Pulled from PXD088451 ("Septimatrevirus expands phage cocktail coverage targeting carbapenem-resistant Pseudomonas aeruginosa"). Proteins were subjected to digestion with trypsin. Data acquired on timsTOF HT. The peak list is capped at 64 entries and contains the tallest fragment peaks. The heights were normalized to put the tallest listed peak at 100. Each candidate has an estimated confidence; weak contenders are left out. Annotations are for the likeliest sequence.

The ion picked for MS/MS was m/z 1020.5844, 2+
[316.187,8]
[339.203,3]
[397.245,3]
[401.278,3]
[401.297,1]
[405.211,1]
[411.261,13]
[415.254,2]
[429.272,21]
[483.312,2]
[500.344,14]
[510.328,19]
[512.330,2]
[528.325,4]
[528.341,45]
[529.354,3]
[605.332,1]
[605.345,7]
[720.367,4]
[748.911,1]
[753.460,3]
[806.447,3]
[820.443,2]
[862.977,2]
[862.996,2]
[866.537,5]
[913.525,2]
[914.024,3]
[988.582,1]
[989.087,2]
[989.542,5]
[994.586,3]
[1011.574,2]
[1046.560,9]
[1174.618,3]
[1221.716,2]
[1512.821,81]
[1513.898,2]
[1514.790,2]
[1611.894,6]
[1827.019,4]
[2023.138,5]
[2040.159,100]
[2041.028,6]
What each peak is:
y5	605.345
y6 +D	720.367
y9 +GLV	989.542
y10 +G	1046.560
y11 +Q	1174.618
y14 +PQL	1512.821
y15 +V	1611.894
y15++	806.447
y16++ +L	862.996
y17++ +T	913.525
b3 +TLT	316.187
b4 +L	429.272
b5 +V	528.341
b7 +PQ	753.460
b8 +L	866.537
b9 +Q	994.586
b12 +GGL	1221.716
b4-H2O	411.261
b5-H2O	510.328
a4	401.278
a5	500.344
parent-CH4SO++	988.582
parent-H2O++	1011.574
parent	2040.159
int PQL	339.203
y17++ iso1	914.024
parent-CH4SO++ iso1	989.087
Potential peptides: {"TLTLVPQLQGGLVDGM(ox)ILR": "99%"}
Modified residues: oxidation on M16
Chemical formula: C90H158N24O27S
Precursor mass error: +4.6 ppm
Explained intensity: 89%
Bond coverage: 11 of 18
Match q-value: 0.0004
Protein match: Tail fiber protein (A0A6M4B7C7)
Cleavage: one end was not made by the enzyme